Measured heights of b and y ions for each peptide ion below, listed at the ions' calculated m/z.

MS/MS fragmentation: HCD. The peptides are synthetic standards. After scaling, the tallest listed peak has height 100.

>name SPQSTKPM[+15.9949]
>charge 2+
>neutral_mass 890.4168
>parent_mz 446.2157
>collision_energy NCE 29
# M/Z,Rel. Int.,Ion
166.053,3.0,y1
185.092,31.0,b2
263.106,65.0,y2
313.151,7.0,b3
391.201,12.0,y3
402.700,100.0,y7++
492.249,12.0,y4
579.281,70.0,y5
707.339,40.0,y6
804.392,4.0,y7
$$$$

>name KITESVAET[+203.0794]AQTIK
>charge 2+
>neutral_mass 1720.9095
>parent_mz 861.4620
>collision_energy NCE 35
# M/Z,Rel. Int.,Ion
147.113,40.0,y1
242.186,100.0,b2
260.197,30.0,y2
343.234,25.0,b3
361.245,75.0,y3
472.277,45.0,b4
489.303,40.0,y4
560.340,40.0,y5
658.377,30.0,b6
858.457,30.0,b8
$$$$

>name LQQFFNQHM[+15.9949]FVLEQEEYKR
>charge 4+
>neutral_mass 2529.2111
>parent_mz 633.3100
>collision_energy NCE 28
# M/Z,Rel. Int.,Ion
175.119,15.9,y1
242.150,100.0,b2
362.685,2.3,y5++
370.208,13.6,b3
426.714,13.6,y6++
466.277,11.4,y3
491.235,11.4,y7++
542.264,6.8,y12+++
547.777,22.7,y8++
595.320,22.7,y4
597.312,9.1,y9++
622.965,34.1,y14+++
670.846,13.6,y10++
671.988,40.9,y15+++
718.843,9.1,b11++
721.011,56.8,y16+++
724.362,31.8,y5
744.364,15.9,y11++
763.697,47.7,y17+++
775.385,2.3,b12++
806.383,4.5,y18+++
812.893,20.5,y12++
852.421,34.1,y6
876.922,6.8,y13++
933.944,20.5,y14++
1007.478,25.0,y15++
1081.012,2.3,y16++
1094.548,29.5,y8
1193.616,2.3,y9
$$$$

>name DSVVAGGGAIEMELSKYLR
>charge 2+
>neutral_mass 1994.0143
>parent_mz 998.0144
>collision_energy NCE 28
# M/Z,Rel. Int.,Ion
175.119,14.9,y1
203.066,10.3,b2
288.203,9.2,y2
302.135,87.4,b3
401.203,70.1,b4
451.266,20.7,y3
472.240,24.1,b5
529.262,9.2,b6
579.361,10.3,y4
584.805,1.1,y9++
586.283,8.0,b7
641.347,5.7,y10++
643.305,11.5,b8
666.393,23.0,y5
676.866,3.4,y11++
705.376,13.8,y12++
714.342,27.6,b9
733.887,26.4,y13++
762.398,63.2,y14++
779.477,20.7,y6
797.917,100.0,y15++
827.426,10.3,b10
847.451,96.5,y16++
896.985,20.7,y17++
908.520,17.2,y7
940.501,29.9,y18++
956.468,6.9,b11
1039.560,31.0,y8
1087.509,2.3,b12
1168.603,49.4,y9
1216.551,3.4,b13
1281.687,31.0,y10
1352.724,9.2,y11
1409.746,12.6,y12
1466.767,12.6,y13
1523.789,25.3,y14
1594.826,10.3,y15
$$$$

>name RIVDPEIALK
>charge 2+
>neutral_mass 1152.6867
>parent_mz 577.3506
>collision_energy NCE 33
# M/Z,Rel. Int.,Ion
147.113,33.0,y1
260.197,27.0,y2
331.234,19.0,y3
355.695,8.0,b6++
369.261,2.0,b3
412.237,14.0,b7++
444.318,11.0,y4
447.756,7.0,b8++
484.288,100.0,b4
581.341,5.0,b5
670.413,34.0,y6
710.383,93.0,b6
785.440,1.0,y7
823.467,31.0,b7
884.509,1.0,y8
894.504,71.0,b8
997.593,2.0,y9
1007.588,26.0,b9
$$$$

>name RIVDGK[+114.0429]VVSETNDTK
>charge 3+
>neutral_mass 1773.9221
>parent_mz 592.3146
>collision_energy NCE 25
# M/Z,Rel. Int.,Ion
147.113,2.0,y1
248.160,18.0,y2
270.192,3.0,b2
363.187,1.0,y3
369.261,11.0,b3
392.227,19.0,b6++
397.680,1.0,y7++
441.761,46.0,b7++
447.214,9.0,y8++
477.230,3.0,y4
484.288,15.0,b4
491.296,38.0,b8++
496.748,2.0,y9++
534.812,7.0,b9++
578.278,14.0,y5
599.333,3.0,b10++
617.817,2.0,y10++
646.328,3.0,y11++
649.857,2.0,b11++
707.321,18.0,y6
764.392,19.0,b13++
783.447,21.0,b6
794.353,100.0,y7
814.916,2.0,b14++
882.516,16.0,b7
893.421,73.0,y8
981.584,3.0,b8
992.490,20.0,y9
$$$$

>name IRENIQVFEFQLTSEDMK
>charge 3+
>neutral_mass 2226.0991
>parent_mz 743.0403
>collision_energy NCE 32
# M/Z,Rel. Int.,Ion
147.113,73.0,y1
278.153,27.0,y2
313.685,10.0,b5++
377.714,33.0,b6++
393.180,20.0,y3
427.248,21.0,b7++
513.278,27.0,b4
522.223,13.0,y4
565.304,20.0,b9++
609.255,45.0,y5
626.362,28.0,b5
710.303,97.0,y6
737.350,13.0,y12++
754.421,75.0,b6
823.387,79.0,y7
853.489,100.0,b7
951.445,33.0,y8
1000.557,34.0,b8
1098.514,35.0,y9
1129.600,63.0,b9
1227.556,24.0,y10
1374.625,20.0,y11
1601.752,9.0,y13
$$$$

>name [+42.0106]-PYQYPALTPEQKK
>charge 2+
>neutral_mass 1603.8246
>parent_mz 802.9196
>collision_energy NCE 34
# M/Z,Rel. Int.,Ion
147.113,2.0,y1
275.208,4.0,y2
303.134,74.0,b2
403.266,6.0,y3
431.193,51.0,b3
506.295,7.0,y9++
532.309,2.0,y4
587.827,4.0,y10++
594.256,16.0,b4
629.362,52.0,y5
730.409,16.0,y6
843.493,7.0,y7
914.531,6.0,y8
1011.583,100.0,y9
1174.647,23.0,y10
1302.705,3.0,y11
1465.769,3.0,y12
$$$$

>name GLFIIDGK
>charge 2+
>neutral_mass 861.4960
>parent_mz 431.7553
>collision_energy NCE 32
# M/Z,Rel. Int.,Ion
147.113,7.0,y1
171.113,23.0,b2
204.134,71.0,y2
318.181,14.0,b3
319.161,64.0,y3
346.703,3.0,y6++
432.245,100.0,y4
545.329,46.0,y5
692.398,52.0,y6
$$$$

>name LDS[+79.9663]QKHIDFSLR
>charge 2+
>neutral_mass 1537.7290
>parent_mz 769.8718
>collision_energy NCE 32
# M/Z,Rel. Int.,Ion
175.119,21.0,y1
229.118,5.0,b2
288.203,4.0,y2
375.235,9.0,y3
396.117,2.0,b3
444.240,15.0,y7++
508.288,8.0,y8++
522.303,48.0,y4
572.317,18.0,y9++
637.330,41.0,y5
655.816,11.0,y10++
750.414,51.0,y6
887.473,100.0,y7
902.413,3.0,b7
1015.568,18.0,y8
1143.627,7.0,y9
$$$$

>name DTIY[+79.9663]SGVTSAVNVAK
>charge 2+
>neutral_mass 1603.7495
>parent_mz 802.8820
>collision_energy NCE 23
# M/Z,Rel. Int.,Ion
147.113,6.0,y1
217.082,9.0,b2
218.150,21.0,y2
317.218,6.0,y3
330.166,23.0,b3
431.261,31.0,y4
530.330,5.0,y5
573.196,54.0,b4
601.367,13.0,y6
638.303,10.0,y12++
660.228,15.0,b5
688.399,35.0,y7
694.845,63.0,y13++
717.249,10.0,b6
745.369,4.0,y14++
789.446,90.0,y8
816.318,19.0,b7
888.515,16.0,y9
917.365,6.0,b8
945.536,62.0,y10
1032.568,100.0,y11
1075.434,4.0,b10
1174.503,5.0,b11
1275.598,80.0,y12
1388.682,5.0,y13
$$$$